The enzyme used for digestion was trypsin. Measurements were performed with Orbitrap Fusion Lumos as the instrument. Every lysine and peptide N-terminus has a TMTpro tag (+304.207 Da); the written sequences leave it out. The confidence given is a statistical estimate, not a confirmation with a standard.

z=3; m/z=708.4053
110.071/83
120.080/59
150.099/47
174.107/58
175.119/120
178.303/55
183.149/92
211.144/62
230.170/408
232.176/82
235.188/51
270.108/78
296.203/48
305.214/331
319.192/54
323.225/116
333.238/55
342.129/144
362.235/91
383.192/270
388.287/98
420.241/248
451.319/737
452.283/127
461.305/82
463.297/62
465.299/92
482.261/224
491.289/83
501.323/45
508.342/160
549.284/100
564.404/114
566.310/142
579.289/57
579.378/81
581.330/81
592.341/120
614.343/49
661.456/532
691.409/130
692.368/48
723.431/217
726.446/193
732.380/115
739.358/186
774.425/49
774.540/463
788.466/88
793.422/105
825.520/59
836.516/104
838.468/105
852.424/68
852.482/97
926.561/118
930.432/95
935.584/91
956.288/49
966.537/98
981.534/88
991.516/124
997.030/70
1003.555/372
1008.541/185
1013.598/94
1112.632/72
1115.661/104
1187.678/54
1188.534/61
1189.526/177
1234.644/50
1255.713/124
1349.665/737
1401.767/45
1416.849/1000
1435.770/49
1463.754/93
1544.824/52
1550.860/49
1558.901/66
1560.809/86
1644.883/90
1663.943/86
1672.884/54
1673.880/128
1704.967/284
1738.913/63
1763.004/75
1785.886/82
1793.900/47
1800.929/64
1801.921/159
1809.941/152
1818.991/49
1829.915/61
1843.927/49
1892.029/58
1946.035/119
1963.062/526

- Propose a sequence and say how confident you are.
  DEW(kyn)LRPEDLPIK
ID confidence: fairly confident

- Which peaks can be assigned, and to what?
  cleaved tag 305.214
internal PED 342.129
b1 420.241
y1 451.319
b2 549.284
y2 564.404
y3 661.456
b3 739.358
y4 774.540
y11²⁺ 852.482
b5-NH3 991.516
b5 1008.541
y7 1115.661
b7 1234.644
b8 1349.665
a11 1644.883
b11 1672.884

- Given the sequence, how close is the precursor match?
  Since the calculated m/z is 708.4046, the error works out to +1.0 ppm.